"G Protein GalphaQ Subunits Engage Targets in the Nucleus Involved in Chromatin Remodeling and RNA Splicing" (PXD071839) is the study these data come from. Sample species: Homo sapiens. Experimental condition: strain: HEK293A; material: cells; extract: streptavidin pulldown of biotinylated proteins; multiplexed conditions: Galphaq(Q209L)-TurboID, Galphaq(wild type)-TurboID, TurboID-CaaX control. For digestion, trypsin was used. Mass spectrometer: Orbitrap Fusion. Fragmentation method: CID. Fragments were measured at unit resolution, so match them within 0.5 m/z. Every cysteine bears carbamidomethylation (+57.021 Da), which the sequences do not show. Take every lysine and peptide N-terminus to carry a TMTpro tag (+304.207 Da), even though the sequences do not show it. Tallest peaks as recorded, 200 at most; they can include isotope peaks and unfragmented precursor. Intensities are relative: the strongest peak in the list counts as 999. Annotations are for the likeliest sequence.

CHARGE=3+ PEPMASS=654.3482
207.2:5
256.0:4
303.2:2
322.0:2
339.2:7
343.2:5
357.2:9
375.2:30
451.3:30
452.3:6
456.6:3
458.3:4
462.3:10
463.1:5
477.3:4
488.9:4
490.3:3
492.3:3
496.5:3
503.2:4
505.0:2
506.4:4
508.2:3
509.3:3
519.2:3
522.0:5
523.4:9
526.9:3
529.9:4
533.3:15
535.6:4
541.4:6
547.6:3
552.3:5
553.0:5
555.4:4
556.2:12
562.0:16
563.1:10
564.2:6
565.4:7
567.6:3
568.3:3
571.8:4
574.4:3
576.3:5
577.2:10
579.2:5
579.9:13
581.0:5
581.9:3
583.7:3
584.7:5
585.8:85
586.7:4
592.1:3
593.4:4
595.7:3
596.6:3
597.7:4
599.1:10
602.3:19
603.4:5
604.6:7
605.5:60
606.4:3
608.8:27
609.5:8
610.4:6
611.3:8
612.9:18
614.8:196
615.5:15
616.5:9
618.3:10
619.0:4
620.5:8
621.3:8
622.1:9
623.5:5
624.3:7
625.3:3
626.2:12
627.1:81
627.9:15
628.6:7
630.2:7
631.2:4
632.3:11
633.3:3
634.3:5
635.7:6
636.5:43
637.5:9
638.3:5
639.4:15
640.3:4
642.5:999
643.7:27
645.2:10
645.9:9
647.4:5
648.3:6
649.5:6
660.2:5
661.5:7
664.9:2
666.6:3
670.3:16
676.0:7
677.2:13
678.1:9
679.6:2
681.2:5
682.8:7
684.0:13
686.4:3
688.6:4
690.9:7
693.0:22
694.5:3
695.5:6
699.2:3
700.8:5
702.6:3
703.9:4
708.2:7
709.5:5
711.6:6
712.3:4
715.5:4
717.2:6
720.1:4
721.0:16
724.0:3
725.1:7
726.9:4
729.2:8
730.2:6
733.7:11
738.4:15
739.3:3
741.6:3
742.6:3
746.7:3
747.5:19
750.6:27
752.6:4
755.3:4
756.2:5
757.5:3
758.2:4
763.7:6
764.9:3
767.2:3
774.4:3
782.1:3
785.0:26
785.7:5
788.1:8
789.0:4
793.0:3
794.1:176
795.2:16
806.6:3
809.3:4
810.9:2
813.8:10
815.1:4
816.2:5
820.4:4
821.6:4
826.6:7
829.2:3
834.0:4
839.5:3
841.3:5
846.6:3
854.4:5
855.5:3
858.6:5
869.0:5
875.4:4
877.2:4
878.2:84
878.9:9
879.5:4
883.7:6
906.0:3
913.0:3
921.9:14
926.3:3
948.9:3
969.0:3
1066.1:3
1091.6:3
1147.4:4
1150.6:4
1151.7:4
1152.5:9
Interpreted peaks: {"375.2": "y4", "627.1": "b9++", "693.0": "b10++", "750.6": "b11++", "794.1": "b12++", "878.2": "b14++"}
Peptide call: AQVVHLLSTMDSPAST
Conf.: 90%
Chemical formula: C78[13C]7H142N20[15N]2O28S; Error: -1.7 ppm; Share of listed intensity explained: 14%; Backbone bonds with an ion: 5 of 15; Neutral mass: 1960.023 Da; Stretches of unproven order: A1-T9, P13-A14, S15-T16